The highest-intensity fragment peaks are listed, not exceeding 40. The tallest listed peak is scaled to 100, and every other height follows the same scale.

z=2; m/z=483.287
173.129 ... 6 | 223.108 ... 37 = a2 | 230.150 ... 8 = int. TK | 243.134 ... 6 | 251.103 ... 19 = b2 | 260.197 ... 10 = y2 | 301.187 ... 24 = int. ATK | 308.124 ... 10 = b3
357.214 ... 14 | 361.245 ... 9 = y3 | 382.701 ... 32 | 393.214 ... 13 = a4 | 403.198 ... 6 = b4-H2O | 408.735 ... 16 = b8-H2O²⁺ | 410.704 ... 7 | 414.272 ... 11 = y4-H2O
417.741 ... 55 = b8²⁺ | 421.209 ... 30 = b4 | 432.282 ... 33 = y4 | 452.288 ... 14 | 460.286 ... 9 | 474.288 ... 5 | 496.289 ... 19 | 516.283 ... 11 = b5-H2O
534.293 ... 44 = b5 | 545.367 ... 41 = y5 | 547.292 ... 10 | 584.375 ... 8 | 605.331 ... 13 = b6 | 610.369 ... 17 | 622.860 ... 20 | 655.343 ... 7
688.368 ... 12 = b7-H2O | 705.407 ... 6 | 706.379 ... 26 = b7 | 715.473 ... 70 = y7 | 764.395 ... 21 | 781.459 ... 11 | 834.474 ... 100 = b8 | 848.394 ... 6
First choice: SYGLIATKI
Conf.: 99%
Alternative assignments: nothing close
Mods: none
Chemical formula: C45H76N10O13
Calculated monoisotopic mass: 964.5593 Da
Matched intensity: 73%
Bonds covered: 7 of 8
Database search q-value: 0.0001
From protein: fMet-Leu-Phe receptor (FPR1, P21462)
Position in protein: 220-228
Taxon: Homo sapiens
Neutral mass: 964.559 Da

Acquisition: The origin of the sample is Homo sapiens. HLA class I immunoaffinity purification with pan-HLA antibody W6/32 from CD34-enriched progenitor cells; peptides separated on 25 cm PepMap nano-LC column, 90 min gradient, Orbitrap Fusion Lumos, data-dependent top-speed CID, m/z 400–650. Proteolytic digestion was not part of the sample preparation. Precursor fragmentation: CID.